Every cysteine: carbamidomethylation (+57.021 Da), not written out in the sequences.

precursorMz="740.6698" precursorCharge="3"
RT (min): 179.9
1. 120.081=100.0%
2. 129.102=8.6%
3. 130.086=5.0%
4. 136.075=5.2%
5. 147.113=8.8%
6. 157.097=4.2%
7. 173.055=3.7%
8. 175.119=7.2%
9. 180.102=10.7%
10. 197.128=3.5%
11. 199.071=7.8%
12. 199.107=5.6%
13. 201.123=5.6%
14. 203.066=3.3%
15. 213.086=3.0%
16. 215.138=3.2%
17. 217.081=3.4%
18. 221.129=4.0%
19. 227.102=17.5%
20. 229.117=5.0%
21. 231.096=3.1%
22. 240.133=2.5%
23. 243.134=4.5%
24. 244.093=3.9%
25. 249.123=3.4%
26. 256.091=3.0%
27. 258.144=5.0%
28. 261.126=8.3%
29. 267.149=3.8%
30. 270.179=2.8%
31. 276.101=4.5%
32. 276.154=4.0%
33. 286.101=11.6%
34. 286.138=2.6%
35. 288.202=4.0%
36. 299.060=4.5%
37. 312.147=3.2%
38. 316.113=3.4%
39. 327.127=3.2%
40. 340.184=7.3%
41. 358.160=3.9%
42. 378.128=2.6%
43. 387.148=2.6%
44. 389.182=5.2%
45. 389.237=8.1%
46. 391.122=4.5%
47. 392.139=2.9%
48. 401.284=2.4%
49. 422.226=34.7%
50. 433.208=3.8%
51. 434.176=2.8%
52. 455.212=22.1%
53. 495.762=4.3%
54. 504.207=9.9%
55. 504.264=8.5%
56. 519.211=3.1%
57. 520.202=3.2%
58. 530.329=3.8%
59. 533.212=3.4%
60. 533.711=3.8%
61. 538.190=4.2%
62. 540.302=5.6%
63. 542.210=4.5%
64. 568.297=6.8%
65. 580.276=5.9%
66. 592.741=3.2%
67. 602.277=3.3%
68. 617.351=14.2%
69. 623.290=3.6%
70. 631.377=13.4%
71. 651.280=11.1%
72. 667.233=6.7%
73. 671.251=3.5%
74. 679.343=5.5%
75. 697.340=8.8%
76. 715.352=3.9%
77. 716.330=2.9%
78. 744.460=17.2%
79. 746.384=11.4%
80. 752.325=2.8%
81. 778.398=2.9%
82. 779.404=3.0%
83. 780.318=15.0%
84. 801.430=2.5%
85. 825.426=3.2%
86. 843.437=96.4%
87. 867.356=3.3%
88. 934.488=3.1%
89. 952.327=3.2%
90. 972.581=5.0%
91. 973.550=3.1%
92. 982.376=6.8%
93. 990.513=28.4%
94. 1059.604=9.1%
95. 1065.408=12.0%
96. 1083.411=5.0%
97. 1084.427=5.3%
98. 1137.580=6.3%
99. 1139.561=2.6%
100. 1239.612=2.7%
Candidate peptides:
* IM[Oxidation]QDFESDTFFPEIDLEK [confident, 99%]
Modified residues: oxidation on M2 | Precursor mass error: -4.7 ppm | Protein match: Dihydrofolate reductase (DHFR, P00374) | Residues: 139-156 | Measured neutral mass: 2218.988 Da | Order taken from the database: I1-M2
Fragment assignments: 120.081 (immonium F); 129.102 (y1-H2O); 130.086 (y1-NH3); 147.113 (y1); 197.128 (b2-CH4SO); 199.071 (internal ES-H2O); 199.107 (internal PE-CO); 201.123 (internal ID-CO); 203.066 (internal SD); 215.138 (internal EI-CO); 217.081 (internal ES); 221.129 (internal TF-CO); 227.102 (internal PE); 229.117 (internal ID); 243.134 (internal EI); 244.093 (internal QD); 249.123 (internal TF); 258.144 (y2-H2O); 261.126 (b2); 276.101 (internal M[Oxidation]Q); 276.154 (y2); 340.184 (internal PEI); 358.160 (internal EID); 389.182 (b3); 389.237 (y3); 422.226 (y7++); 455.212 (internal PEID); 495.762 (y8++); 504.207 (b4); 504.264 (y4); 520.202 (internal QDFE); 568.297 (internal PEIDL); 617.351 (y5); 651.280 (b5); 697.340 (internal PEIDLE); 746.384 (y6); 752.325 (a6); 780.318 (b6); 825.426 (y7-H2O); 843.437 (y7); 867.356 (b7); 982.376 (b8); 990.513 (y8); 1065.408 (b9-H2O); 1083.411 (b9); 1137.580 (y9)

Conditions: This one is from Homo sapiens. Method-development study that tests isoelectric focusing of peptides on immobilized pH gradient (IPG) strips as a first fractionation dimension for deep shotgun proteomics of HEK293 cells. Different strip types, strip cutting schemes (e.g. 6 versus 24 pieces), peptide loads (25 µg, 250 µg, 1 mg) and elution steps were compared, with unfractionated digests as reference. Peptides were produced with trypsin as the protease. Precursor fragmentation: HCD.